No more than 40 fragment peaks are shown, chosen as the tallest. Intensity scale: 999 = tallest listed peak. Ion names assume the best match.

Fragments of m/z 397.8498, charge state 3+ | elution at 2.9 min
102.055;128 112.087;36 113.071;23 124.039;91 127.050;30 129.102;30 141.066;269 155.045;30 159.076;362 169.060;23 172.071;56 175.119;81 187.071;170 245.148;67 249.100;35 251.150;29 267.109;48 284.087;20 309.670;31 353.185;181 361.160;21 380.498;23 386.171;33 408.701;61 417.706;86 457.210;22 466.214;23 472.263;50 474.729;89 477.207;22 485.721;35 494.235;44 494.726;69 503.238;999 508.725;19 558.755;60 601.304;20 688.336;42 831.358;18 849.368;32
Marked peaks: 175.12 = y1 +R | 245.15 = y4++ +ASR | 309.67 = y5++ +E | 353.19 = y6++ +S | 417.71 = y7++ +E | 474.73 = y8++ +N | 503.24 = y9++ +G | 187.07 = b2 +GE | 472.26 = y4-NH3 | 601.30 = y5-NH3 | 688.34 = y6-NH3 | 408.70 = y7-H2O++ | 466.21 = y8-NH3++ | 494.24 = y9-H2O++ | 494.73 = y9-NH3++ | 558.76 = y10-H2O++ | 169.06 = b2-H2O | 159.08 = a2 | 172.07 = internal-GN | 102.06 = imm. E | 112.09 = imm. R-NH3
First choice: GEGNESEASRR, 99%
PTMs: none; Chemical formula: C44H74N18O21; Matched intensity: 76%; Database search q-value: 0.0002; Species: Marchantia polymorpha; Observed mass: 1190.528 Da; Residues whose order the peaks leave open: G1-E2, A8-R10

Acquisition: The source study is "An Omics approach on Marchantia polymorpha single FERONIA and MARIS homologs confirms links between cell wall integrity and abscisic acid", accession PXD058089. The sample analysed here came from Marchantia polymorpha. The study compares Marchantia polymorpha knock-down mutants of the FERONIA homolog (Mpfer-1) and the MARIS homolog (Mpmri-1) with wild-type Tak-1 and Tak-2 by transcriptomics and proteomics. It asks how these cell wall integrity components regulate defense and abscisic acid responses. Recorded for this sample: run type: fraction series; material: thallus with rhizoids; pooled conditions: Tak-1, Tak-2, Mpfer-1, Mpmri-1; extract: strong cation exchange fractionation; fraction: SCX fraction 7. Proteolysis: trypsin. Fragmentation by HCD; spectra measured on Q Exactive Plus.